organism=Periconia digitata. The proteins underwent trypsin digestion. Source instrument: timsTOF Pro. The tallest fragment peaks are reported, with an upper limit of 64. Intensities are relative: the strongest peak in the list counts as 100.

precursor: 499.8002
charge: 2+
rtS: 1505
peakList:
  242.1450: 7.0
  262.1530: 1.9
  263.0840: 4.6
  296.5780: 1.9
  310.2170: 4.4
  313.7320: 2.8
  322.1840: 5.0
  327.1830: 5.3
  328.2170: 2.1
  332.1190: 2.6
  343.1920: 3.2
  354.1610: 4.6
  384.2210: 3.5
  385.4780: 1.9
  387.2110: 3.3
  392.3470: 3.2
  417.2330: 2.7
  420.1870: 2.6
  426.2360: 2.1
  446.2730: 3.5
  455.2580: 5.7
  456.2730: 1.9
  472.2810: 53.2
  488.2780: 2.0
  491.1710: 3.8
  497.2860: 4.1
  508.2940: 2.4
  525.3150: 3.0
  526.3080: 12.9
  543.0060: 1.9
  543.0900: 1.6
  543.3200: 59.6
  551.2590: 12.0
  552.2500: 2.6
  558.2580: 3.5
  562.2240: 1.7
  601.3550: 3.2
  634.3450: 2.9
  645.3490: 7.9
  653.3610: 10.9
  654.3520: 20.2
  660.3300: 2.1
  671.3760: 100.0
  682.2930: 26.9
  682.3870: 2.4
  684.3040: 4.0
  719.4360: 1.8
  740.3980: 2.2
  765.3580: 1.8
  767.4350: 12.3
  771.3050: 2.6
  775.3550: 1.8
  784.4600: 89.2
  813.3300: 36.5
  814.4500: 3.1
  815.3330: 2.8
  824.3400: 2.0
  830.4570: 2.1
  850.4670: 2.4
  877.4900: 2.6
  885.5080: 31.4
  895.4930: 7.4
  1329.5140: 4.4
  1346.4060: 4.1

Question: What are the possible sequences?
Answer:
1. LTLQAPLSR (confidence 99%)

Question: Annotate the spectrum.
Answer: 671.3760 y6; 784.4600 y7; 543.3200 y5; 472.2810 y4; 885.5080 y8; 654.3520 y6-NH3; 767.4350 y7-NH3; 653.3610 y6-H2O; 242.1450 LQ internal; 455.2580 y4-NH3; 327.1830 y6-H2O²⁺; 384.2210 y7-NH3²⁺; 343.1920 TLQ internal; 525.3150 y5-H2O; 328.2170 b3; 262.1530 y2; 456.2730 b4; 719.4360 b7-H2O

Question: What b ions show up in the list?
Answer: b3 and b4.